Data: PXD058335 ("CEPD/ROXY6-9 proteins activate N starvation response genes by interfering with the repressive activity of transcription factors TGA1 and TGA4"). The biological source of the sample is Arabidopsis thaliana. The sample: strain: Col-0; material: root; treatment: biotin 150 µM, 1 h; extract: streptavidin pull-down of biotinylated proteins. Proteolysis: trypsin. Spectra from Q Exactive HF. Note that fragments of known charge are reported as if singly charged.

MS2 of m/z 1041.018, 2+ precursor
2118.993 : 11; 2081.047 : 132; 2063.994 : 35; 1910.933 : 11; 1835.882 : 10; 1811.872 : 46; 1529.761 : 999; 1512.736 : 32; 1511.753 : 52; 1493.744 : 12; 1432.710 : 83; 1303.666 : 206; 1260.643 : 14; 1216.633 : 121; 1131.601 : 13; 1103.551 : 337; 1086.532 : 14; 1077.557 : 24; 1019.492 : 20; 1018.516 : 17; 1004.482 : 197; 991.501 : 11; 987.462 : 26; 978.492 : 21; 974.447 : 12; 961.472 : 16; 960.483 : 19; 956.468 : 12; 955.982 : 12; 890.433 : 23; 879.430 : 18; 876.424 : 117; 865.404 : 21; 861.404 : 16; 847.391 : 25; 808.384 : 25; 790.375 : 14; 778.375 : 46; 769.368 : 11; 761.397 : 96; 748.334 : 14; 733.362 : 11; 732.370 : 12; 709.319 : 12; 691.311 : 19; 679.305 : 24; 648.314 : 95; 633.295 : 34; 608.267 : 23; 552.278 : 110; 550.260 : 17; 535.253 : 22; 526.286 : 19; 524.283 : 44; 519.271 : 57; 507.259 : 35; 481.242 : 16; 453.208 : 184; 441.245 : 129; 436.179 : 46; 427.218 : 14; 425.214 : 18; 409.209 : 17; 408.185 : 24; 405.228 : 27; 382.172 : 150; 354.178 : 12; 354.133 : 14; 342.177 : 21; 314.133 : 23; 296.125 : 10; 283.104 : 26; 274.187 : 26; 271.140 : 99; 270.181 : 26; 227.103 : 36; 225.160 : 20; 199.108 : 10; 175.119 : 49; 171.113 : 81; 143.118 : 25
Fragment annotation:
175.119,y1
274.187,y2
405.228,y3
519.271,y4
648.314,y5
761.397,y6
876.424,y7
1004.482,y8
1103.551,y9
1216.633,y10
1303.666,y11
1432.710,y12
1529.761,y13
1811.872,y16
1910.933,y17
171.113,b2
270.181,b3
552.278,b6
778.375,b8
865.404,b9
978.492,b10
1077.557,b11
987.462,y8-NH3
1086.532,y9-NH3
1511.753,y13-H2O
1512.736,y13-NH3
535.253,b6-NH3
847.391,b9-H2O
960.483,b10-H2O
143.118,a2
524.283,a6
2081.047,parent
199.108,int PE-CO
227.103,int PE
283.104,int D(-h2o)GQ
296.125,int PES-H2O
314.133,int PES
382.172,int VD(-h2o)GQ
427.218,int PESI
526.286,int PESIV
Putative IDs: {"VAVD(-h2o)GQPESIVQDIENMVR": "85%"}
PTMs: dehydration on D4 | Formula: C88H145N25O31S | Cleavages seen: 15 of 18 | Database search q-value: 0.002 | Stretches of unproven order: V1-A2, D4-Q6